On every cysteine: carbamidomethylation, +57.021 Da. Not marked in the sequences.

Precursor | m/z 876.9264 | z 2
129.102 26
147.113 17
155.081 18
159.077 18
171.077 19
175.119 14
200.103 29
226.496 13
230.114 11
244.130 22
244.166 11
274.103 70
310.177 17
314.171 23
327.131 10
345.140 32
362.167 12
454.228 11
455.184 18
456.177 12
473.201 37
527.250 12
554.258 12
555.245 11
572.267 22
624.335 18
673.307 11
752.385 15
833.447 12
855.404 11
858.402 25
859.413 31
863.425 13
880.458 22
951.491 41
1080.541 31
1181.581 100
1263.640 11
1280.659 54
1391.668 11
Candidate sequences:
1. TGDAQVTEAQQNSLYK (prob. 99%)
Mods: none
Elemental formula: C73H117N21O29
Calculated monoisotopic mass: 1751.8326 Da
Bond coverage: 11 of 15
Residues the ladder does not order: T1-G2, N12-L14
Peak identities: 1181.581 y10, 274.103 b3, 1280.659 y11, 951.491 y8, 473.201 b5, 345.140 b4, 1080.541 y9, 200.103 int. AQ, 129.102 y1-18, 572.267 b6, 880.458 y7, 159.077 b2, 624.335 y5, 147.113 y1, 310.177 y2, 863.425 y7-17, 456.177 b5-17, 554.258 b6-18, 555.245 b6-17, 327.131 b4-18

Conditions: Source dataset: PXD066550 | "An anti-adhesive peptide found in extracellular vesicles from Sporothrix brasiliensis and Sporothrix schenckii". The sample derives from Sporothrix sp. The digestion used trypsin. Mass spectrometer: Orbitrap Exploris 480. Fragmentation method: HCD.